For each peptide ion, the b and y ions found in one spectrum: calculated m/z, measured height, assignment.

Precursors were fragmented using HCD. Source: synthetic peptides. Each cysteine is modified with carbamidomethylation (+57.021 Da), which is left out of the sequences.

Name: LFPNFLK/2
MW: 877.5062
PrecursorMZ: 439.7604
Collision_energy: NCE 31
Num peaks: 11
147.113 5 y1
260.197 5 y2
261.158 11 y4++
261.160 11 b2
309.684 18 y5++
383.218 1 y6++
407.265 13 y3
472.255 12 b4
521.308 11 y4
618.361 100 y5
765.429 6 y6

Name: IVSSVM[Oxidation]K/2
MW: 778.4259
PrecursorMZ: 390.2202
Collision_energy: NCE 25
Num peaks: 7
147.113 100 y1
213.160 22 b2
294.148 4 y2
480.249 4 y4
567.281 91 y5
633.328 29 b6
666.349 28 y6

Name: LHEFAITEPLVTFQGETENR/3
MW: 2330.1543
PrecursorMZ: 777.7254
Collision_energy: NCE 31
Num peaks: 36
175.119 8 y1
251.150 13 b2
289.162 14 y2
380.193 12 b3
406.719 1 b7++
417.191 7 y7++
418.204 7 y3
471.240 6 b8++
490.725 5 y8++
519.252 21 y4
519.766 19 b9++
527.261 7 b4
541.249 3 y9++
576.308 5 b10++
590.783 2 y10++
598.298 26 b5
625.843 4 b11++
648.295 12 y5
676.366 5 b12++
695.852 9 y12++
705.316 100 y6
711.382 39 b6
749.901 2 b13++
760.373 2 y13++
812.430 13 b7
833.375 52 y7
941.473 58 b8
980.443 41 y8
1038.526 4 b9
1081.491 68 y9
1151.609 20 b10
1180.559 21 y10
1250.678 7 b11
1293.643 4 y11
1351.726 3 b12
1390.696 6 y12

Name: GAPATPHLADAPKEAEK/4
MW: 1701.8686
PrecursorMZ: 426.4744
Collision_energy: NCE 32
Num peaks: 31
129.066 99 b2
147.113 100 y1
226.119 27 b3
258.145 32 y7+++
276.155 15 y2
297.156 4 b4
347.193 47 y3
351.195 72 y6++
386.714 82 y7++
403.547 48 y11+++
435.898 82 y12+++
444.227 13 y8++
469.581 15 y13+++
476.235 72 y4
479.746 50 y9++
493.260 6 y14+++
525.611 20 y15+++
536.288 65 y10++
604.330 40 y5
604.817 88 y11++
614.328 4 b13++
653.344 99 y12++
701.383 88 y6
703.867 13 y13++
739.386 18 y14++
745.399 5 b8
772.420 48 y7
887.447 46 y8
958.484 74 y9
1071.568 46 y10
1208.627 8 y11

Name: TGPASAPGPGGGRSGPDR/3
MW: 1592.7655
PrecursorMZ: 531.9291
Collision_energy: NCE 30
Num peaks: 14
159.076 4 b2
175.119 6 y1
256.129 8 b3
327.166 8 b4
414.198 1 b5
485.235 2 b6
506.750 4 y11++
532.268 94 b13++
555.276 100 y12++
590.794 28 y13++
634.311 51 y14++
669.829 26 y15++
718.355 8 y16++
746.866 3 y17++

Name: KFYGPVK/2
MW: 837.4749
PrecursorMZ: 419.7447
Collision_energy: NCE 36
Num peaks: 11
147.113 78 y1
246.181 15 y2
276.171 7 b2
343.234 51 y3
400.255 100 y4
439.234 6 b3
496.255 44 b4
563.319 56 y5
593.308 3 b5
692.377 3 b6
710.387 51 y6

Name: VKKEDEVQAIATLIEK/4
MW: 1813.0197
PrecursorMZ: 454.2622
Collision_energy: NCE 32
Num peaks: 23
147.113 29 y1
228.171 8 b2
276.155 43 y2
300.671 5 b5++
302.189 3 y5++
319.506 3 b8+++
365.193 6 b6++
389.239 48 y3
414.727 22 b7++
478.756 45 b8++
485.308 4 b4
502.324 35 y4
514.275 54 b9++
570.817 11 b10++
600.335 6 b5
603.371 51 y5
606.335 3 b11++
674.408 100 y6
729.378 19 b6
787.492 4 y7
828.446 13 b7
1027.542 12 b9
1140.626 2 b10